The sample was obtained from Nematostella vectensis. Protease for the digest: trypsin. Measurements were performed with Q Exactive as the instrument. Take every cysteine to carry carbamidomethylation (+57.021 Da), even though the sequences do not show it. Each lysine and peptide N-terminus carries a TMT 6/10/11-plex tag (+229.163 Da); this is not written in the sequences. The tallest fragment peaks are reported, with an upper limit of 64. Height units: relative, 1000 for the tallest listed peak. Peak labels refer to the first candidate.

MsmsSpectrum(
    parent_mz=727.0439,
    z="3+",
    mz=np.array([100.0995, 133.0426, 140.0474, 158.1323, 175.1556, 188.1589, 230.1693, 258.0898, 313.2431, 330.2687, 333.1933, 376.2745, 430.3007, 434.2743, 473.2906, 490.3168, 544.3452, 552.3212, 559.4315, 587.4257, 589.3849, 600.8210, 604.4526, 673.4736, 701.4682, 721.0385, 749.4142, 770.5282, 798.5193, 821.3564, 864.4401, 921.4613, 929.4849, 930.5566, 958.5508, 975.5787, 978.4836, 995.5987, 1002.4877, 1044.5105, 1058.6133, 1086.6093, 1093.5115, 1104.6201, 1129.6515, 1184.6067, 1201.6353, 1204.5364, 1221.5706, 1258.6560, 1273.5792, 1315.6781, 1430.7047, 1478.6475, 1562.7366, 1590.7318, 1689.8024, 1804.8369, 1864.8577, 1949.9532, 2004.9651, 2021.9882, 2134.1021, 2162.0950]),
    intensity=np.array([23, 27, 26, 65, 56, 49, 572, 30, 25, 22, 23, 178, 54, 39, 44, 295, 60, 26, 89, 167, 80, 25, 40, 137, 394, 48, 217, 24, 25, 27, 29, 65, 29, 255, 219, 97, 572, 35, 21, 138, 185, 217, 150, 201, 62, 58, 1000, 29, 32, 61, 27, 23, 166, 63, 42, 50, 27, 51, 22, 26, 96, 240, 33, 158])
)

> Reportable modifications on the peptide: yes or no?
Yes, the following: deamidation on N6.

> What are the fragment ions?
y1 376.2745
y2 490.3168
y3 589.3849
y4 749.4142
y5 864.4401
y6 921.4613
y7 978.4836
y8 1093.5115
y9 1221.5706
y11 1478.6475
b1 587.4257
b2 701.4682
b3 798.5193
b4 958.5508
b5 1086.6093
b6 1201.6353
b7 1258.6560
b8 1315.6781
b9 1430.7047
b10 1590.7318
b11 1689.8024
y2-17 473.2906
y9-17 1204.5364
b6-17 1184.6067
a1 559.4315
a2 673.4736
a3 770.5282
a4 930.5566
a5 1058.6133
a10 1562.7366
parent-18^3+ 721.0385
PC internal 258.0898
imm. C(cam) 133.0426
whole tag 230.1693

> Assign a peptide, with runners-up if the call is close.
#1 KNPCQN(+0.98)GGDCVNK	99%

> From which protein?
EGF-like domain-containing protein (NEMVEDRAFT_v1g87929, A7RNQ6), residues 45 to 57.